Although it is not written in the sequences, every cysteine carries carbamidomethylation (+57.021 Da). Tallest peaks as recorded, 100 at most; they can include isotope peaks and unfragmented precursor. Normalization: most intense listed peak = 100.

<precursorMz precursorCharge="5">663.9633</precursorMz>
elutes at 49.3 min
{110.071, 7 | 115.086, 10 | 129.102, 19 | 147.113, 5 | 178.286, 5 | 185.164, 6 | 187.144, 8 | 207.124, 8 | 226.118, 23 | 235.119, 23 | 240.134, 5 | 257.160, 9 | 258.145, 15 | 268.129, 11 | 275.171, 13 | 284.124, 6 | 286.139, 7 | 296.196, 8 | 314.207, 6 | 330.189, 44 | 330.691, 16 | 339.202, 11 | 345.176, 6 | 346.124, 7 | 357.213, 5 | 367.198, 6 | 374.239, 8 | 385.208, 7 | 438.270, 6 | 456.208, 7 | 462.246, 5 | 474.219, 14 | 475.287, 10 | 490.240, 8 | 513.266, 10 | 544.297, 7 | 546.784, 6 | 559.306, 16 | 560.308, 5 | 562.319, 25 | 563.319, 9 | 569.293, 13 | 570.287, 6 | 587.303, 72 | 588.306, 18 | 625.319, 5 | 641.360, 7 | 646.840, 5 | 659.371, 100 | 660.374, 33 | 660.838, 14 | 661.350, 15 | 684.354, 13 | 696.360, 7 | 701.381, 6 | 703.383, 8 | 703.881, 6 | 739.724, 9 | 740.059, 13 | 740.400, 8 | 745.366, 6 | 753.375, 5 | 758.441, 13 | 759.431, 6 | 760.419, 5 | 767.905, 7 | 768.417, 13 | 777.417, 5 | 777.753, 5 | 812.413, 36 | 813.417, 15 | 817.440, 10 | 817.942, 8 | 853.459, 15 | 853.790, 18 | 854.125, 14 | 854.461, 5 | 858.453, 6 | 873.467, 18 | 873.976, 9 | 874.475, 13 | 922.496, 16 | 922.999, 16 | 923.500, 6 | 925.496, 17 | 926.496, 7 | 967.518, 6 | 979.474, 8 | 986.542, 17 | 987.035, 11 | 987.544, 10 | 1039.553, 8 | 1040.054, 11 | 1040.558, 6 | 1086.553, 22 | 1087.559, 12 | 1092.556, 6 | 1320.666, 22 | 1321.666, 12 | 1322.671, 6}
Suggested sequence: KTDELPQLVTLPHPNLHGPEILDVPSTVQK [0.99]
Modified residues: none
Calculated monoisotopic mass: 3314.7874 Da
Mass error: -2.2 ppm
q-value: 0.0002
Residues whose order the peaks leave open: K1-D3, V9-L11, P12-H13, P14-H17, G18-E20
Labelled peaks: 110.071 is imm. H, 129.102 is y1-H2O+, 147.113 is y1+, 207.124 is internal-PH-CO, 226.118 is internal-PQ, 235.119 is internal-PH, 257.160 is y2-H2O+, 258.145 is y2-NH3+, 268.129 is internal-PST-H2O, 275.171 is y2+, 284.124 is internal-GPE, 286.139 is internal-PST, 296.196 is internal-LVT-H2O, 314.207 is internal-LVT, 330.189 is y6++, 330.691 is y6++ 13C, 339.202 is internal-LPQ, 345.176 is b3+, 346.124 is internal-TDE, 357.213 is y3-NH3+, 374.239 is y3+, 385.208 is internal-VPST, 438.270 is internal-PQLV, 456.208 is b4-H2O+, 462.246 is internal-HPNL, 474.219 is b4+, 475.287 is y4+, 513.266 is internal-PSTVQ, 559.306 is a5+, 560.308 is a5+ 13C, 562.319 is y5+, 563.319 is y5+ 13C, 569.293 is b5-H2O+, 587.303 is b5+, 588.306 is b5+ 13C, 641.360 is y6-H2O+, 659.371 is y6+, 660.374 is y6+ 13C, 684.354 is b6+, 696.360 is internal-PHPNLH, 739.724 is b20+++, 740.059 is b20+++ 13C, 740.400 is b20+++ 13C2, 758.441 is y7+, 777.417 is b21+++, 777.753 is b21+++ 13C, 812.413 is b7+, 813.417 is b7+ 13C, 853.459 is b23+++, 853.790 is b23+++ 13C, 854.125 is b23+++ 13C2, 854.461 is b23+++ 13C3, 873.467 is y8+, 874.475 is y8+ 13C, 922.496 is y17++, 922.999 is y17++ 13C, 923.500 is y17++ 13C2, 925.496 is b8+, 926.496 is b8+ 13C, 967.518 is b17++, 986.542 is y9+, 987.544 is y9+ 13C, 1039.553 is y19++, 1040.054 is y19++ 13C, 1040.558 is y19++ 13C2

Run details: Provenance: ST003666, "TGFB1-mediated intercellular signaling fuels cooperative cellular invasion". The sample comes from Homo sapiens. Recorded for this sample: material: conditioned medium; strain: leader subpopulation. The enzyme used for digestion was trypsin. Note that the data were acquired on Thermo Orbitrap Fusion Lumos Tribrid with HCD fragmentation.